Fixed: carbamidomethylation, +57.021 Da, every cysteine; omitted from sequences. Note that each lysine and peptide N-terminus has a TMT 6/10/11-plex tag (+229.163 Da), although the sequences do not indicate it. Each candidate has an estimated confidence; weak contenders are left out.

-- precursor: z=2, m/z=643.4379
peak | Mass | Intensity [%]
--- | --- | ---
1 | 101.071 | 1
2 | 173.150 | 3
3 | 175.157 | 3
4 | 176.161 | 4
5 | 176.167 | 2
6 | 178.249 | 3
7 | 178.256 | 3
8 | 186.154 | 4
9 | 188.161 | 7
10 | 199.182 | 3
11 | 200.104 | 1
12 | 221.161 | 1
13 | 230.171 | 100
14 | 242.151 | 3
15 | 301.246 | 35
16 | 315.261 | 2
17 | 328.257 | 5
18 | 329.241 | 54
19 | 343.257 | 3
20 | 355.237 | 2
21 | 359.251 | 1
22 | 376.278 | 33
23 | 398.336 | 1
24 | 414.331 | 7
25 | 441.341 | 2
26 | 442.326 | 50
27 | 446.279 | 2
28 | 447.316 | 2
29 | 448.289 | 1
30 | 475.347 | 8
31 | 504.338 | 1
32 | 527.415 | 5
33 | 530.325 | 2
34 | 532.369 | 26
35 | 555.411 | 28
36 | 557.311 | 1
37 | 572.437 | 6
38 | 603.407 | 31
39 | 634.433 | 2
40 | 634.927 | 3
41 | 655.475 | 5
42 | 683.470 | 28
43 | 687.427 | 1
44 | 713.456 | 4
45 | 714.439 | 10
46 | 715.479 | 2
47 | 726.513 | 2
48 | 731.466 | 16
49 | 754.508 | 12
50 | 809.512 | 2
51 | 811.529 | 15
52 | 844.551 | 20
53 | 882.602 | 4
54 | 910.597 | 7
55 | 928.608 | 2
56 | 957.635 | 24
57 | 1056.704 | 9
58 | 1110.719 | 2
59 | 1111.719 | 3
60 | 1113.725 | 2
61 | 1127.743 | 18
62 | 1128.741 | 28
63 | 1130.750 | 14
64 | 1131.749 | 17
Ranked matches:
* VLLQAGVK [confident]
Modified residues: only the fixed ones
Calculated mass: 1284.8535 Da
Error: +6.0 ppm
Bonds covered: 7 of 7
Source protein: Metal dependent phosphohydrolase (Dhaf_3336, B8G2K4)
Organism: Desulfitobacterium hafniense
Neutral mass: 1284.861 Da
Residues the ladder does not order: none
Peaks accounted for: 376.278 = y1, 475.347 = y2, 532.369 = y3, 603.407 = y4, 731.466 = y5, 844.551 = y6, 957.635 = y7, 329.241 = b1, 442.326 = b2, 555.411 = b3, 683.470 = b4, 754.508 = b5, 811.529 = b6, 910.597 = b7, 359.251 = y1-NH3, 714.439 = y5-NH3, 301.246 = a1, 414.331 = a2, 527.415 = a3, 655.475 = a4, 726.513 = a5, 882.602 = a7, 634.433 = parent-H2O++, 634.927 = parent-NH3++, 200.104 = QA internal, 242.151 = LQ internal, 355.237 = LLQ internal, 101.071 = Imm-Q, 230.171 = whole tag

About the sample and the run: Sample: Desulfitobacterium hafniense DCB-2. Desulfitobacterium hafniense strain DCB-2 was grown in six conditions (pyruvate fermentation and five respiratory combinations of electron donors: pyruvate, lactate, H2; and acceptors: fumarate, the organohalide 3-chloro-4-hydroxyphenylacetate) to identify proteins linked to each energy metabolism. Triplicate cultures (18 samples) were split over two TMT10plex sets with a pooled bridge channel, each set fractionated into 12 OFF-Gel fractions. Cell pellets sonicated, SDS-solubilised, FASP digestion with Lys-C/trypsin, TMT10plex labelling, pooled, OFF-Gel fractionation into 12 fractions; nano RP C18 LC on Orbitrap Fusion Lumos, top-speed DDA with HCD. Sample details: strain: DCB-2; material: cells; extract: OFF-Gel peptide fraction; fraction: 12. Digest: trypsin. The instrument in this experiment was Orbitrap Fusion Lumos; ions were fragmented by HCD.